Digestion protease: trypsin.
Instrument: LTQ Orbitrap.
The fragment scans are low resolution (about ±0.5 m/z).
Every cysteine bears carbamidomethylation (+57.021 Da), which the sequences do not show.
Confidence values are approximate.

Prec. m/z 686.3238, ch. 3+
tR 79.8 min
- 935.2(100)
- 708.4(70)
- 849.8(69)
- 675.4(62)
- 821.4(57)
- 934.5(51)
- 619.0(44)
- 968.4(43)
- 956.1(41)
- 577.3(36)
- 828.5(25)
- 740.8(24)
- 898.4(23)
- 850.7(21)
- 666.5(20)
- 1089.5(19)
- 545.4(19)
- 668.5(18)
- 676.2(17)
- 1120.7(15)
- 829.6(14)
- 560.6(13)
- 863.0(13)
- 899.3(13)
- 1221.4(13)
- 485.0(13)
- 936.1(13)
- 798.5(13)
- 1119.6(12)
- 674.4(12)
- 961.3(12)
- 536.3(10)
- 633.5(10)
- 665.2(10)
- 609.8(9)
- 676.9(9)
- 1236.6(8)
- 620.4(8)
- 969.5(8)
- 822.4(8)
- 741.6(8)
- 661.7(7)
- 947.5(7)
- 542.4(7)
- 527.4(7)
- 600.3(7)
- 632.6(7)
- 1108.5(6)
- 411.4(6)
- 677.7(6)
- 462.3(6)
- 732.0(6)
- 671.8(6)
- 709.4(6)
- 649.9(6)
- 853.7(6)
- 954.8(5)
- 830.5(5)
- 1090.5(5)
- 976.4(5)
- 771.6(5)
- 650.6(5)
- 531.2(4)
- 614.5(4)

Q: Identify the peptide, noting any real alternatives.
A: KVADLSDCSLFIMDEADK [0.99]

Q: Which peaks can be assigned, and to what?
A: y6 708.4 | b12++ 675.4 | y7 821.4 | b11++ 619.0 | y8 968.4 | b17++ 956.1 | y5 577.3 | b13++ 740.8 | b16++ 898.4 | b12-H2O++ 666.5 | b10 1089.5 | b10++ 545.4 | b15++ 863.0 | y8++ 485.0 | b14++ 798.5 | b10-H2O++ 536.3 | y11++ 665.2 | b11-H2O++ 609.8 | b11 1236.6 | y8 isotope 969.5 | b5 527.4 | y7++ 411.4 | y4 462.3 | b13-H2O++ 732.0 | y6 isotope 709.4 | b10 isotope 1090.5 | b9 976.4 | b6 614.5

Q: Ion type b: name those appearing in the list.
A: b5, b6, b9, b10, b11, b12, b13, b14, b15, b16 and b17.

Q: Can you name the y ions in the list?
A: y4, y5, y6, y7, y8 and y11.

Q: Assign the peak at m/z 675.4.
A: m/z 675.4 is due to b12++, that is, the first 12 residues (KVADLSDCSLFI), charge 2+.